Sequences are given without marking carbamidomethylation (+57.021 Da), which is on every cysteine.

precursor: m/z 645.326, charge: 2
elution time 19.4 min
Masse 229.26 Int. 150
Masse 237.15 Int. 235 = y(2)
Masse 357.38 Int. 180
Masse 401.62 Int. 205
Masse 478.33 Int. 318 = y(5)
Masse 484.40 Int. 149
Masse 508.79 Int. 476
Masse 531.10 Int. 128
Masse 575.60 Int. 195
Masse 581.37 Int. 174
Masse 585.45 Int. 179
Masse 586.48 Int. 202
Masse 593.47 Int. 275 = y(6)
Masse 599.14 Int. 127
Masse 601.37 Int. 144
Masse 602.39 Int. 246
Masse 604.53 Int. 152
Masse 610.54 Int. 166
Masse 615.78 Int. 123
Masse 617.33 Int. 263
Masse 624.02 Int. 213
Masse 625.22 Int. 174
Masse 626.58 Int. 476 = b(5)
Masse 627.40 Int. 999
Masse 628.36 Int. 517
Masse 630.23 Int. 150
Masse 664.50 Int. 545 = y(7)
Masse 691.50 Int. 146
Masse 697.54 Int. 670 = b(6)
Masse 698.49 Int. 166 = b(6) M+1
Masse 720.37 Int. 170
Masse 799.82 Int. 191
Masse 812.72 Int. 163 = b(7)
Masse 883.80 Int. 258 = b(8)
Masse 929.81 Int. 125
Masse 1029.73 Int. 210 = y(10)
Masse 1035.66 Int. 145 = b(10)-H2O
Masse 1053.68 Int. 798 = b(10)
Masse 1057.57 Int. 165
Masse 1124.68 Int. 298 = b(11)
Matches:
1) IFTTYADAGLAF (prob. 0.99)
Modifications: none; Formula: C62H88N12O18; Calculated mass: 1288.6340 Da; Backbone bonds with an ion: 7 of 11; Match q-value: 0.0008; Source protein: glutamate dehydrogenase [NAD(P)(+)] (692939, Q2F5R4); Position in protein: 543-554; Order taken from the database: I1-F2, T3-Y5, G9-L10

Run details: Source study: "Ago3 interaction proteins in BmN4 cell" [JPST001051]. Biological source: Bombyx mori. BmN4 lysate in Co-IP buffer with or without EDTA; anti-Ago3 antibody crosslinked to Protein G Dynabeads; SDS elution; nanoLC-MS/MS on LTQ Orbitrap Velos, positive mode, CID; Sequest HT search against UniProt Bombyx mori. The sample: strain: BmN4; material: cell lysate; extract: anti-Ago3 immunoprecipitate. Proteolysis was carried out with trypsin. Fragmentation: CID; instrument: LTQ Orbitrap Velos. The fragment scans are low resolution (about ±0.5 m/z).